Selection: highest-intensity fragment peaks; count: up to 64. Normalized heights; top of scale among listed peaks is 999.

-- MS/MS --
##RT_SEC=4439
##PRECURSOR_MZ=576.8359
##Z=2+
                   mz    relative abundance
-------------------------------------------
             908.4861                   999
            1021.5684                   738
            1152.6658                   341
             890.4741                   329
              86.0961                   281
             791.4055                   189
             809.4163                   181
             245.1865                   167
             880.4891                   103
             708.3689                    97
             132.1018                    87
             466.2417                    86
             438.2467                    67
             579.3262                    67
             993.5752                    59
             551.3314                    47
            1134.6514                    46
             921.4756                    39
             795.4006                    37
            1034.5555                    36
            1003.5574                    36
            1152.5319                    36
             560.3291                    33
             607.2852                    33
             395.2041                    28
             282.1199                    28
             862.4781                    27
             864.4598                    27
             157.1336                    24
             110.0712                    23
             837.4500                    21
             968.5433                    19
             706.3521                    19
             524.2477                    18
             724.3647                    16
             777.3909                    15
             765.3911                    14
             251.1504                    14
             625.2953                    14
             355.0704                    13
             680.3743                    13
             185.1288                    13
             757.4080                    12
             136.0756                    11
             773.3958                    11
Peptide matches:
1. ALSGHLETVIL (near certain, 99%)
Elemental formula: C52H89N13O16; Error: +1.9 ppm; Bond coverage: 7 of 10; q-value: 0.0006; Neutral mass: 1151.657 Da
Peak identities: 86.10 is L/I immonium; 110.07 is H immonium; 132.10 is y1; 157.13 is a2; 185.13 is b2; 245.19 is y2; 251.15 is int HL; 282.12 is int SGH; 395.20 is int LSGH; 438.25 is a5; 466.24 is b5; 551.33 is a6; 579.33 is b6; 680.37 is a7; 708.37 is b7; 791.41 is b8-H2O; 809.42 is b8; 880.49 is a9; 890.47 is b9-H2O; 908.49 is b9; 968.54 is y9; 993.58 is a10; 1003.56 is b10-H2O; 1021.57 is b10; 1152.67 is precursor

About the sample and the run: Biological source: Homo sapiens. Recorded for this sample: run type: fraction series; strain: SK-N-MC expressing HLA-A*02:01; material: cells; health: Ewing sarcoma; treatment: untreated; extract: HLA class I peptides (bb7.2 immunoprecipitation); fraction: 7. Protease treatment was omitted before the peptides were measured. Measured on Orbitrap Fusion.